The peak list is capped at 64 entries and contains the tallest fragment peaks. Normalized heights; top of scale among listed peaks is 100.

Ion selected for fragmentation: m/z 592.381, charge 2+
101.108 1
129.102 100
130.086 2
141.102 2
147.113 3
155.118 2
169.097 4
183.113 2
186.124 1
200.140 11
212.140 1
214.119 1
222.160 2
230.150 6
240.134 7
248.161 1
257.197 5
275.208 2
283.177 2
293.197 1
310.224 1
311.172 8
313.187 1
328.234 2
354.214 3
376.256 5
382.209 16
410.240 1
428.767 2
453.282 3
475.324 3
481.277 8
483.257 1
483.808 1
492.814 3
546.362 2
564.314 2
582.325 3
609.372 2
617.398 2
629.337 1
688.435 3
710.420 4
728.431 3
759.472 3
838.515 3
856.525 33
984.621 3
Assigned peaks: 101.11 [immonium K]; 129.10 [y1-H2O]; 130.09 [y1-NH3]; 147.11 [y1]; 183.11 [b2-NH3]; 200.14 [b2]; 214.12 [int AAA]; 240.13 [int PAA]; 257.20 [y2-H2O]; 275.21 [y2]; 310.22 [b3-H2O]; 311.17 [int PAAA]; 313.19 [int AAAV]; 328.23 [b3]; 376.26 [y3]; 382.21 [int PAAAA]; 428.77 [y9(2+)]; 475.32 [y4]; 481.28 [int PAAAAV]; 483.81 [y10-H2O(2+)]; 492.81 [y10(2+)]; 546.36 [y5]; 617.40 [y6]; 688.44 [y7]; 759.47 [y8]; 838.52 [y9-H2O]; 856.53 [y9]; 984.62 [y10]
Potential peptides:
#1 AKKPAAAAVTKK, firm, 99%
Mods: none | Explained intensity: 84% | Backbone bonds with an ion: 10 of 11 | Protein: Histone H1.2 (H1-2, P15864) | Species: Mus musculus | Measured neutral mass: 1182.747 Da | Residues whose order the peaks leave open: A1-K2

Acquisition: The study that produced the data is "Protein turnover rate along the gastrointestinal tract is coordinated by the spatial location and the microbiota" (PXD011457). The sample was sourced from Mus musculus. The sample: fraction: SAX fraction pH 11. For digestion, trypsin was used. The spectra were recorded with HCD fragmentation.